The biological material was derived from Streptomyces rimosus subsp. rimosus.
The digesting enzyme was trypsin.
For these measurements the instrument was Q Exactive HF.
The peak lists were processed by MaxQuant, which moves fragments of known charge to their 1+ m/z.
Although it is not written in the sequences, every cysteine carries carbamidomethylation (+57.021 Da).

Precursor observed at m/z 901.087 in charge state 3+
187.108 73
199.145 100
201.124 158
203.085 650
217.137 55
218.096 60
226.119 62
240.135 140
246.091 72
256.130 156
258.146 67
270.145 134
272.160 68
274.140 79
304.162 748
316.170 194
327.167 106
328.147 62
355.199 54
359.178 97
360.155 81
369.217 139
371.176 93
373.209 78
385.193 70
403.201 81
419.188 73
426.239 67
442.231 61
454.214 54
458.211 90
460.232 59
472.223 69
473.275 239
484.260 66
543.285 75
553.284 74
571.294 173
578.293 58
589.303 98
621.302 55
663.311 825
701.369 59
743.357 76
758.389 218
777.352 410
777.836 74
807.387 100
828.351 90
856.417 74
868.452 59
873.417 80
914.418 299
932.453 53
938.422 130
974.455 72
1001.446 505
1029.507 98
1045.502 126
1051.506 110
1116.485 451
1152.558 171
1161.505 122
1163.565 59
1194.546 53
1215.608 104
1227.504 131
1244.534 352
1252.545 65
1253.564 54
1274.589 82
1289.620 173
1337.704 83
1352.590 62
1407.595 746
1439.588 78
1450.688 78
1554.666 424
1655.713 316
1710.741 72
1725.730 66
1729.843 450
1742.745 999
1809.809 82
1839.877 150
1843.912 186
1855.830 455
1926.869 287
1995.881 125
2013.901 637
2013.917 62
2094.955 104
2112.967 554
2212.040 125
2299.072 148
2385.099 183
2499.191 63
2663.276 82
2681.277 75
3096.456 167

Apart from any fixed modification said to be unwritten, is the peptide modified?
No, none to report.

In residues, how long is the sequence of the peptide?
24 amino acid residues.

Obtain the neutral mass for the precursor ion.
2700.239 Da [(m/z − 1.00728) × 3].

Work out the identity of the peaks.
- 304.162: y2 +ER
- 419.188: y3 +D
- 663.311: y5 +PF
- 777.352: y6 +N
- 914.418: y7 +H
- 1001.446: y8 +S
- 1244.534: y10 +QD
- 1407.595: y11 +Y
- 1554.666: y12 +F
- 777.836: y12++
- 1655.713: y13 +T
- 1742.745: y14 +S
- 1855.830: y15 +L
- 1926.869: y16 +A
- 2013.901: y17 +S
- 2112.967: y18 +V
- 2212.040: y19 +V
- 2299.072: y20 +S
- 2499.191: y22 +LS
- 203.085: b2 +AM
- 316.170: b3 +L
- 403.201: b4 +S
- 589.303: b6 +SV
- 1227.504: y10-NH3
- 1725.730: y14-NH3
- 1995.881: y17-H2O
- 2094.955: y18-H2O
- 385.193: b4-H2O
- 472.223: b5-H2O
- 571.294: b6-H2O
- 187.108: int(SV)
- 199.145: int(VV)
- 201.124: int(LS)
- 240.135: int(VSA-H2O)
- 256.130: int(SSV-H2O)
- 258.146: int(VSA)
- 272.160: int(SAL)
- 274.140: int(SSV)
- 360.155: int(PFD)
- 373.209: int(SSVV)

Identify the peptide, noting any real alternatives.
AMLSSVVSALSTFYQDSHNPFDER 0.99

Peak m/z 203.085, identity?
m/z 203.085 corresponds to b2, i.e. the first 2 residues (AM), charge 1+.